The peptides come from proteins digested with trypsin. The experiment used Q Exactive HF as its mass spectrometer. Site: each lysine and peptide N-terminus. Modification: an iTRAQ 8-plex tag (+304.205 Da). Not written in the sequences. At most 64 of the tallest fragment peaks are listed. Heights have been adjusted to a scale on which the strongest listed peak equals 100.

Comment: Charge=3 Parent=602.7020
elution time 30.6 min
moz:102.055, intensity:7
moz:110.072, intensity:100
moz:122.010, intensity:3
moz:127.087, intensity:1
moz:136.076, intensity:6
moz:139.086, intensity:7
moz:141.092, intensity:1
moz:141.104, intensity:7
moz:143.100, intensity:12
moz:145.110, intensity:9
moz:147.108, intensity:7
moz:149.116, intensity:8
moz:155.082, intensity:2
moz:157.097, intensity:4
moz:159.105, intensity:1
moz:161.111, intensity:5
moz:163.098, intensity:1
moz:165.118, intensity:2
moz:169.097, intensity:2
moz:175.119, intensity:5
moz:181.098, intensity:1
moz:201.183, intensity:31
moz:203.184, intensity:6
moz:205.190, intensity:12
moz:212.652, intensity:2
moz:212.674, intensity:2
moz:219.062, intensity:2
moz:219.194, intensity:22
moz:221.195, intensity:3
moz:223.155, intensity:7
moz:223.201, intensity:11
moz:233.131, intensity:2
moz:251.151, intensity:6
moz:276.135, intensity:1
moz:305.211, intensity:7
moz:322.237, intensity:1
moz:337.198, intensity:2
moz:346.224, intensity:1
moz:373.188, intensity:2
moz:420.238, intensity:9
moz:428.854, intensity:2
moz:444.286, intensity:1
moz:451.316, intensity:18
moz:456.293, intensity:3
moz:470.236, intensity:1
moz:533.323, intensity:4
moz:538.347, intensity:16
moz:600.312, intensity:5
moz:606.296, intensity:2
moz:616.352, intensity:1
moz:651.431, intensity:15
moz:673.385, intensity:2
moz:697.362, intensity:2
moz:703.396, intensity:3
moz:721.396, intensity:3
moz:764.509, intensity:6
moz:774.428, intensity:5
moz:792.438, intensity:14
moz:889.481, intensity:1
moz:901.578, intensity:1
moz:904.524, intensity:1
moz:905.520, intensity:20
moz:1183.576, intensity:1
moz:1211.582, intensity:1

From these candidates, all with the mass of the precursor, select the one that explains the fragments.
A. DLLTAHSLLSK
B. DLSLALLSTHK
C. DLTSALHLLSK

Option C.

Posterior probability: 99%
Peak identities: 110.072 imm H, 905.520 b6, 451.316 y1, 538.347 y2, 651.431 y3, 792.438 b5, 420.238 b1, 223.155 internal-LH-CO, 305.211 tag ion, 251.151 internal-LH, 764.509 y4, 774.428 b5-H2O, 533.323 b2, 721.396 b4, 703.396 b4-H2O, 901.578 y5, 616.352 b3-H2O